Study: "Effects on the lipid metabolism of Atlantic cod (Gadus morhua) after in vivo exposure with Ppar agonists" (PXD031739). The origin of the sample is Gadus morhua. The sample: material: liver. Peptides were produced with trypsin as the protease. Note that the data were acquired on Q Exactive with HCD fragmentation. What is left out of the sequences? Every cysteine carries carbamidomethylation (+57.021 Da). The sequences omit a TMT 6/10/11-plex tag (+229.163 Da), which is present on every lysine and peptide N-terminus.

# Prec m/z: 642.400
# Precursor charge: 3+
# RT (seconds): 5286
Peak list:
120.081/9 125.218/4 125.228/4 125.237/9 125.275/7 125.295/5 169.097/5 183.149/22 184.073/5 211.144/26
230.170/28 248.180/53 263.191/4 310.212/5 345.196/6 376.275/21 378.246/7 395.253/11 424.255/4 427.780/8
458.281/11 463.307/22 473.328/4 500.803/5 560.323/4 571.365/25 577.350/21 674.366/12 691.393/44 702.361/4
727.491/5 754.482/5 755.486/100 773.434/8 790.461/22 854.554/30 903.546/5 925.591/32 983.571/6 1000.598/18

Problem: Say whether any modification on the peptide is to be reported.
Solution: Negative.

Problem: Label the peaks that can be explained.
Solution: 376.275 -> y_1; 463.307 -> y_2; 577.350 -> y_3; 691.393 -> y_4; 790.461 -> y_5; 903.546 -> y_6; 1000.598 -> y_7; 500.803 -> y_7^2; 345.196 -> b_1; 458.281 -> b_2; 571.365 -> b_3; 755.486 -> b_5; 854.554 -> b_6; 925.591 -> b_7; 560.323 -> y_3-NH3; 674.366 -> y_4-NH3; 773.434 -> y_5-NH3; 983.571 -> y_7-NH3; 727.491 -> a_5; 169.097 -> internal AP; 183.149 -> internal PL-CO; 211.144 -> internal PL; 310.212 -> internal PLV; 424.255 -> internal PLVN; 230.170 -> intact tag

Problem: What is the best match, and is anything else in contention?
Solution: DLLALVAPLVNNSK (confidence 99%)

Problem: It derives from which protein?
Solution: CWF19-like protein 1 (cwf19l1, A0A8C5BME1), residues 134 to 147.

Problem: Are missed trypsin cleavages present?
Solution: None.

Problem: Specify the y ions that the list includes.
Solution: y1, y2, y3, y4, y5, y6 and y7.

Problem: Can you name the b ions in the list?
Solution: b1, b2, b3, b5, b6 and b7.